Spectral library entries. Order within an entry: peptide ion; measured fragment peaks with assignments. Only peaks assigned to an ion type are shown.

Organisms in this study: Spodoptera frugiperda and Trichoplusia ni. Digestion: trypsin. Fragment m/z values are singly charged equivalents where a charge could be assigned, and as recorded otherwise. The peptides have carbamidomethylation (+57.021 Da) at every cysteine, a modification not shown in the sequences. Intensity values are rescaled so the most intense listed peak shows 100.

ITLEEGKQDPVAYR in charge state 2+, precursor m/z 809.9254
175.119: 15 [y1]
187.144: 13 [a2]
197.128: 10 [b2-H2O]
215.139: 22 [b2]
310.213: 15 [b3-H2O]
457.267: 6 [b4]
605.340: 100 [y5]
720.370: 14 [y6]
848.425: 29 [y7]
976.514: 10 [y8]
1014.510: 17 [b9]
1033.541: 50 [y9]
1162.588: 41 [y10]
1273.616: 6 [y11-H2O]
1291.625: 27 [y11]
1404.718: 27 [y12]
1505.761: 24 [y13]
How sure: almost certain

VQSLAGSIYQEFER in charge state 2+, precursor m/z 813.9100
136.076: 1 [immonium Y]
173.129: 4 [internal-SL-CO]
175.119: 8 [y1]
198.088: 2 [internal-QS-H2O]
200.140: 2 [a2]
201.124: 4 [internal-SL]
211.108: 12 [b2-NH3]
216.099: 4 [internal-QS]
228.135: 29 [b2]
272.160: 4 [internal-SLA]
297.155: 16 [b3-H2O]
311.172: 6 [internal-QSL-H2O]
315.166: 16 [b3]
329.181: 2 [internal-QSL]
410.241: 4 [b4-H2O]
580.273: 5 [y4]
691.310: 1 [y5-NH3]
708.330: 6 [y5]
871.395: 30 [y6]
984.481: 12 [y7]
1071.511: 18 [y8]
1128.532: 89 [y9]
1182.546: 2 [y10-NH3]
1199.570: 81 [y10]
1381.681: 5 [y12-H2O]
1399.688: 100 [y12]
How sure: almost certain